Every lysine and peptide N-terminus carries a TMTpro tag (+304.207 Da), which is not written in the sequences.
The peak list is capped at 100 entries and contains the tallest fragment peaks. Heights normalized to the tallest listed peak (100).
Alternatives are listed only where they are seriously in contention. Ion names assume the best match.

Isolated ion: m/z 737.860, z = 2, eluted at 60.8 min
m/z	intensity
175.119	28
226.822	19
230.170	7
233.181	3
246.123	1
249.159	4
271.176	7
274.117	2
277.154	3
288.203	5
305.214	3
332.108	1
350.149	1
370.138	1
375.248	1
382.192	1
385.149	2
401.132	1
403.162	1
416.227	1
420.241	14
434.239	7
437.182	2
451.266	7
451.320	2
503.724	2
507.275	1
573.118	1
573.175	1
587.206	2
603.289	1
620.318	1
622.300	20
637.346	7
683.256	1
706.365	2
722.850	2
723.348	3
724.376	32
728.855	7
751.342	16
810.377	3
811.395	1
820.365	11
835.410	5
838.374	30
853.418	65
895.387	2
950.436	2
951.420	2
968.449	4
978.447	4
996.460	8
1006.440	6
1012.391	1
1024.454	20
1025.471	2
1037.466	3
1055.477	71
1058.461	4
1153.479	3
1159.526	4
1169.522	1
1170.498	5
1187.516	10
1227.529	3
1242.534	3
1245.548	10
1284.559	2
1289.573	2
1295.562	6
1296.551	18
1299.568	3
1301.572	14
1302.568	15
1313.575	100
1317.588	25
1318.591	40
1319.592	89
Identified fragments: y1 at 175.119; y2 at 288.203; y3 at 451.266; y4 at 637.346; y5 at 724.376; y6 at 853.418; y7 at 968.449; y8 at 1055.477; b1 at 420.241; b2 at 507.275; b3 at 622.300; b4 at 751.342; b5 at 838.374; b6 at 1024.454; b7 at 1187.516; y2-NH3 at 271.176; y3-NH3 at 434.239; y4-NH3 at 620.318; y5-H2O at 706.365; y6-H2O at 835.410; y7-H2O at 950.436; y7-NH3 at 951.420; y8-H2O at 1037.466; b5-H2O at 820.365; b6-H2O at 1006.440; a4 at 723.348; a5 at 810.377; a6 at 996.460; a7 at 1159.526; parent-H2O²⁺ at 728.855; internal-SW-CO at 246.123; internal-YL-CO at 249.159; internal-SW at 274.117; internal-YL at 277.154; internal-SDE at 332.108; internal-WY at 350.149; internal-ESW-H2O at 385.149; internal-ESW at 403.162; internal-SWY at 437.182; tag ion at 305.214
First choice: DSDESWYLR - 99%
PTMs: only the fixed ones | Formula: C59[13C]7H96N14[15N]2O22 | Monoisotopic mass: 1473.7061 Da | Intensity explained: 51% | Bond coverage: 8 of 8

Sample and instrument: Protease used: trypsin. Acquisition was done on Orbitrap Fusion Lumos.